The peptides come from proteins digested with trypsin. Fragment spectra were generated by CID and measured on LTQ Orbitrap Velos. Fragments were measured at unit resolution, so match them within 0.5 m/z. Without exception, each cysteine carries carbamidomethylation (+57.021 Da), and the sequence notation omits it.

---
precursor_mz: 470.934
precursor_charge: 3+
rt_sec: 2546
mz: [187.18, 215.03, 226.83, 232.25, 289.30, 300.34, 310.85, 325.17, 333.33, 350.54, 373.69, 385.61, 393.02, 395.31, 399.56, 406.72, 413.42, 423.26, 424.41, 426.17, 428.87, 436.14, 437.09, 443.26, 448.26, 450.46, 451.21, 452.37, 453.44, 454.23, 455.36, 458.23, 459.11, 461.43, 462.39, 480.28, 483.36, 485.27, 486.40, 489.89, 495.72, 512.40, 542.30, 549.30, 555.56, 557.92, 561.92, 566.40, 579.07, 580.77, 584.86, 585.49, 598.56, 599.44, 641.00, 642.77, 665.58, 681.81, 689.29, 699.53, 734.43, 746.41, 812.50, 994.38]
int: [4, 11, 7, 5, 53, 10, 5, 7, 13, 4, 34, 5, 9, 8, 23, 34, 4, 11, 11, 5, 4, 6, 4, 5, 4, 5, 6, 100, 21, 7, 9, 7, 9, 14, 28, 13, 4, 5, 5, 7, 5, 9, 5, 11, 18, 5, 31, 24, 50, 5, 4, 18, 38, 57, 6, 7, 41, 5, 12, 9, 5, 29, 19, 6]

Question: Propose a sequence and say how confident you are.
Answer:
  AAKPVVVFFYGGR [99%]

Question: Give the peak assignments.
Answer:
y4: 452.37
y5: 599.44
y3: 289.30
b7: 665.58
y6^2+: 373.69
b8^2+: 406.72
b10^2+: 561.92
y6: 746.41
b6: 566.40
y4 iso1: 453.44
b8: 812.50
b9^2+: 480.28
b7^2+: 333.33
y7^2+: 423.26
y5^2+: 300.34
y4^2+: 226.83
b5-17: 450.46
y2: 232.25

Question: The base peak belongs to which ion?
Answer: That's y4 at m/z 452.37, in other words the last 4 residues (YGGR), charge 1+.

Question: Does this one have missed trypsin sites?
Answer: There are none.